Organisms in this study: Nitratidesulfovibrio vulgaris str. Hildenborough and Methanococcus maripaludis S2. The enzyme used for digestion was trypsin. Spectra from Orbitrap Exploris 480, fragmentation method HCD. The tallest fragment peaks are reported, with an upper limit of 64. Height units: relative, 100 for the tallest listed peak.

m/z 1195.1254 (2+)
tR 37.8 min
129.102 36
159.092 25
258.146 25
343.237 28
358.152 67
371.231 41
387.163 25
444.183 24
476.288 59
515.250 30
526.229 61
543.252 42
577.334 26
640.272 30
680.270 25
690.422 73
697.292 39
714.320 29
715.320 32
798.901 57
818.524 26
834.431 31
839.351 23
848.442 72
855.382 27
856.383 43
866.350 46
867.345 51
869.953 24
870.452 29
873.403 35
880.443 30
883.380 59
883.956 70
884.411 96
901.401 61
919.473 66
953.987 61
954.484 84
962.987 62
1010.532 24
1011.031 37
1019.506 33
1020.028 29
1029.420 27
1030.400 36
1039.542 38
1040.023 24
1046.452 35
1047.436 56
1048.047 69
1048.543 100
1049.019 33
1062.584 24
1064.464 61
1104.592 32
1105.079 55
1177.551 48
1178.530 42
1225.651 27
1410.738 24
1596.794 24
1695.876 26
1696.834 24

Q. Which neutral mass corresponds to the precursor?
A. From (m/z − 1.00728) × 2 we get 2388.236 Da.

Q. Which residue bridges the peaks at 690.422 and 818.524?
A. A difference of 128.102 is observed; it matches lysine (K), residue mass 128.095.

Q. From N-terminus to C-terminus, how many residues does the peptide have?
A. Residue count: 22.

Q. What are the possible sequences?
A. KAYITLKDEYNAGEVAASLGIY (near certain)

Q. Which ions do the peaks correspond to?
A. b(4) (476.288); b(5) (577.334); b(6) (690.422); b(7) (818.524); b(9) (1062.584); b(10) (1225.651); b(12) (1410.738); b(14) (1596.794); b(14)²⁺ (798.901); b(15) (1695.876); b(15)²⁺ (848.442); b(16)²⁺ (883.956); b(17)²⁺ (919.473); b(18)²⁺ (962.987); b(20)²⁺ (1048.047); b(21)²⁺ (1104.592); b(18)-H2O²⁺ (953.987); b(18)-NH3²⁺ (954.484); b(19)-H2O²⁺ (1010.532); b(19)-NH3²⁺ (1011.031); b(20)-NH3²⁺ (1039.542); SLG internal (258.146); TLK internal (343.237); SLGI internal (371.231); b(20)²⁺ iso1 (1048.543)

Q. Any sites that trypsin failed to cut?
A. 2, C-terminal to K1 and K7.